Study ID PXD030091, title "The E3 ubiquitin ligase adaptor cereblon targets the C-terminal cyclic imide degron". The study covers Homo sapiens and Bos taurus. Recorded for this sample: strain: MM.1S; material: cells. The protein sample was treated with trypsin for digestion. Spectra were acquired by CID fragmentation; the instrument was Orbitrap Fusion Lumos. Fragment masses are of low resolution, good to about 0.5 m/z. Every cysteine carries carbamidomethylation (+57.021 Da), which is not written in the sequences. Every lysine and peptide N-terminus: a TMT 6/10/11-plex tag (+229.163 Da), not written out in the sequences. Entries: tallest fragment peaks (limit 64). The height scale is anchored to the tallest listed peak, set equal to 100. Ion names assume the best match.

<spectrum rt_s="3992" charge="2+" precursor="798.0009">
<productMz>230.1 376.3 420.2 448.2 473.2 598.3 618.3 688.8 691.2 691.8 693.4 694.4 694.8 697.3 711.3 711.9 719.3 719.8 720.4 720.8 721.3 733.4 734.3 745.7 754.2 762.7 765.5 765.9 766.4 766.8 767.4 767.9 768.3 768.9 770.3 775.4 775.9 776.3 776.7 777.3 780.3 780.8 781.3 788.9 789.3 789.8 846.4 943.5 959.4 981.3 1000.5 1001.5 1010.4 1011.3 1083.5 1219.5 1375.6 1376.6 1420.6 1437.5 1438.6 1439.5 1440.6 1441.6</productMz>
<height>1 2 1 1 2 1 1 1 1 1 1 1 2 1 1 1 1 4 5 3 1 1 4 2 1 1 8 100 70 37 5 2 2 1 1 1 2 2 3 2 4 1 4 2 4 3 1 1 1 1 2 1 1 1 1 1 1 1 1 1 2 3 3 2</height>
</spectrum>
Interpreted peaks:
- y5, 1000.5
- parent-H2O 2+, 788.9
- parent-NH3 2+, 789.8
- y5 iso1, 1001.5
Candidates: {"AFM[+15.9949]GPLKK": 0.90}
Mods: oxidation on M3
Molecular formula: C66[13C]12H130N13[15N]3O16S
Calculated mass: 1593.9885 Da
Error: -0.8 ppm
Measured neutral mass: 1593.987 Da
Stretches of unproven order: A1-M3, G4-K8